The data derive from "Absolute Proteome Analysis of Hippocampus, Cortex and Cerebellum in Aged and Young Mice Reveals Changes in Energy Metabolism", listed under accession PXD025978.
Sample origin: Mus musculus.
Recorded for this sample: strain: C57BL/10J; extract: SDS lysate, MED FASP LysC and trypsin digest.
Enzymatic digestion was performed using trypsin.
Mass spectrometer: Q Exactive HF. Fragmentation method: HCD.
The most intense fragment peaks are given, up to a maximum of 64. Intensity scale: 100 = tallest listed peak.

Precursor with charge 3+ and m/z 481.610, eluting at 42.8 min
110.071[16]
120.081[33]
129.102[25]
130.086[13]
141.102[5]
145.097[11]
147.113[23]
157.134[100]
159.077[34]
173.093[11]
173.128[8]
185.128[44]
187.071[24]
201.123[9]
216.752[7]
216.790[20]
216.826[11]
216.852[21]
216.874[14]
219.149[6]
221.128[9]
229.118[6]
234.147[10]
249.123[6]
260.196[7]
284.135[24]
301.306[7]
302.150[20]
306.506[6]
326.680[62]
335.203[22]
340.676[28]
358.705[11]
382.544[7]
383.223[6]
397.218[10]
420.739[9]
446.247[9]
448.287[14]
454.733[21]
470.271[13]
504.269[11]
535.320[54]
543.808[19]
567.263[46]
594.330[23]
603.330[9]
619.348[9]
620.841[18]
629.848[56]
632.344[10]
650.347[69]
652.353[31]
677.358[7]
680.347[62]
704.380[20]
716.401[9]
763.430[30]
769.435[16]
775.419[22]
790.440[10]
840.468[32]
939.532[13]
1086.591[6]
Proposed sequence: ALATFVAHRELSK
P(correct): 99%
Formula: C65H107N19O18 | Calculated mass: 1441.8041 Da | Share of listed intensity explained: 36% | Cleavages seen: 8 of 12 | From protein: Acyl-coenzyme A thioesterase 11 (Acot11, Q8VHQ9) | Organism: Mus musculus | Precursor neutral mass: 1441.808 Da | Residues whose order the peaks leave open: A1-L2, H8-L11
Peak labels: [(110.071, "imm. H"), (120.081, "imm. F"), (129.102, "y1-H2O"), (130.086, "y1-NH3"), (147.113, "y1"), (157.134, "a2"), (185.128, "b2"), (234.147, "y2"), (397.218, "b8-H2O++"), (420.739, "y7++"), (470.271, "y8++"), (543.808, "y9++"), (594.330, "y10++"), (620.841, "y11-H2O++"), (629.848, "y11++"), (769.435, "y6"), (840.468, "y7"), (939.532, "y8"), (1086.591, "y9")]